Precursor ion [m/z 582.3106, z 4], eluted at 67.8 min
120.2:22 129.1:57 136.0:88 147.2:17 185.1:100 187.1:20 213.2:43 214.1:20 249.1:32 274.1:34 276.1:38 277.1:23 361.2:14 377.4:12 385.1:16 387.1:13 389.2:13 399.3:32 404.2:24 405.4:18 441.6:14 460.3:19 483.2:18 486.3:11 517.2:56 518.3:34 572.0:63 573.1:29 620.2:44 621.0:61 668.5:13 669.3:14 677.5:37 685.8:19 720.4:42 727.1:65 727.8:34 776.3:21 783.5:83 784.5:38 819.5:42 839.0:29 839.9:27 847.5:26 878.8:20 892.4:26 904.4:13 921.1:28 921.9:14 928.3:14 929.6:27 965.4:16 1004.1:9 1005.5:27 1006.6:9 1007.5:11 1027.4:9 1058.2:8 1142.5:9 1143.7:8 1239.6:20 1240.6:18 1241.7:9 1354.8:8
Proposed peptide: VLSGEFQIVNPHLMKDLTER
Estimated confidence: almost certain, 98%
Mods: none | Molecular formula: C103H168N28O31S | Calculated mass: 2325.2151 Da | Matched intensity: 37% | Bond coverage: 8 of 19 | Measured neutral mass: 2325.213 Da
Ions assigned: 120.2 -> imm F, 185.1 -> a2, 213.2 -> b2, 387.1 -> y3-H2O, 486.3 -> b5, 572.0 -> y9 2+, 620.2 -> y10 2+, 668.5 -> y11-H2O 2+, 677.5 -> y11 2+, 727.1 -> y12 2+, 783.5 -> y13 2+ or b14 2+, 847.5 -> y14 2+ or b15 2+, 892.4 -> y7, 921.1 -> y15 2+, 1005.5 -> y8, 1006.6 -> y8 iso1, 1142.5 -> y9, 1239.6 -> y10, 1240.6 -> y10 iso1

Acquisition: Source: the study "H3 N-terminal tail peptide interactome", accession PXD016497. Taxon: Xenopus laevis. Experimental condition: material: egg extract; extract: biotinylated H3.3 N-terminal tail peptide pull-down, streptavidin beads. Cleaved with trypsin. How were the spectra acquired? On Orbitrap Fusion, using HCD. Low-resolution MS/MS; allow 0.5 m/z on fragment masses.